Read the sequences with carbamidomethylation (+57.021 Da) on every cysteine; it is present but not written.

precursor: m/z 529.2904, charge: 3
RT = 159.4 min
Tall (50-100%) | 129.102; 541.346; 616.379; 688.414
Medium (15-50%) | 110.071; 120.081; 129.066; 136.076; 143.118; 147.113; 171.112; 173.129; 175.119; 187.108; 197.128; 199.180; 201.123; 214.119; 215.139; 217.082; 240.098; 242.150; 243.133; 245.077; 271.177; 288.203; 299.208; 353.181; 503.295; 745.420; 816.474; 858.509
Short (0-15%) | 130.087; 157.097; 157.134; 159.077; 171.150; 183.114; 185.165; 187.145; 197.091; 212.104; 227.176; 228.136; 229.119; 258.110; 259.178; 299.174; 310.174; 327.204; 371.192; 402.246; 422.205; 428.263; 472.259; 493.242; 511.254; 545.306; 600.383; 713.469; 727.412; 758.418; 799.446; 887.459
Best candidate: EQLSAAQLELTNLR
Match probability: 0.99
Modifications: none
Elemental formula: C67H116N20O24
Observed mass: 1584.849 Da
Order not fixed by the main ion series: E1-Q2, S4-Q7
Interpreted peaks: 175.119: y1, 240.098: b2-H2O, 258.110: b2, 271.177: y2-NH3, 288.203: y2, 353.181: b3-H2O, 371.192: b3, 402.246: y3, 503.295: y4, 511.254: b5-H2O, 616.379: y5, 727.412: y6-H2O, 745.420: y6, 858.509: y7

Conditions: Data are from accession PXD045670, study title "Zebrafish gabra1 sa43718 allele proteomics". Taxonomy: Danio rerio. Sample details: material: whole brain homogenate. The peptides come from proteins digested with trypsin. These spectra were measured on Q Exactive.